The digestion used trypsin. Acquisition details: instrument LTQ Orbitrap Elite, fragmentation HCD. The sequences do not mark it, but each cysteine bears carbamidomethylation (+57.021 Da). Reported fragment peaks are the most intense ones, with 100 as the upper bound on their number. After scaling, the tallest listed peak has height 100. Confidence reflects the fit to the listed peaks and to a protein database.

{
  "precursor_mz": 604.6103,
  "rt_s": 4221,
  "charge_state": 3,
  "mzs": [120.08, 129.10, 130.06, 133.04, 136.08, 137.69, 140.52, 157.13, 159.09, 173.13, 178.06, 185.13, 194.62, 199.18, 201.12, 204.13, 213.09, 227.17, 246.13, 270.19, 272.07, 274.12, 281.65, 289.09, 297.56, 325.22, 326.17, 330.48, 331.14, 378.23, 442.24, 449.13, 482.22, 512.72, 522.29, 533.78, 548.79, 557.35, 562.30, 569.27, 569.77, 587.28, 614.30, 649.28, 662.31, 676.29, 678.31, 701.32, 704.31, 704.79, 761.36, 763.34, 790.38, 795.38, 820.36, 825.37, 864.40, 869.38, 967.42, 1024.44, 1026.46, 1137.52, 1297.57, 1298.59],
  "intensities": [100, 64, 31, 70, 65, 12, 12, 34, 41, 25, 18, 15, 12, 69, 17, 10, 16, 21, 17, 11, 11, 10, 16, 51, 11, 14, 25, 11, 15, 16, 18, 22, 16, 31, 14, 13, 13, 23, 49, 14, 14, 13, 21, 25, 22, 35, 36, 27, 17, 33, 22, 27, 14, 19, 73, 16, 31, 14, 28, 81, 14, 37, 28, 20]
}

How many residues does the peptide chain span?
15 amino acid residues.

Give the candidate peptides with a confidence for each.
#1 LLCQCLGFGSGHFRC (0.99)

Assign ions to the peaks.
120.08 imm(F), 133.04 imm(C(cam)), 199.18 a2, 227.17 b2, 331.14 int(CLG), 449.13 int(CQC), 482.22 y3, 512.72 y9++, 569.27 y10++, 569.77 y10++ 13C, 649.28 y11++, 676.29 y5, 704.31 y12-H2O++, 704.79 y12-NH3++, 763.34 y6, 820.36 y7, 967.42 y8, 1024.44 y9, 1137.52 y10, 1297.57 y11

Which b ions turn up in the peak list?
b2.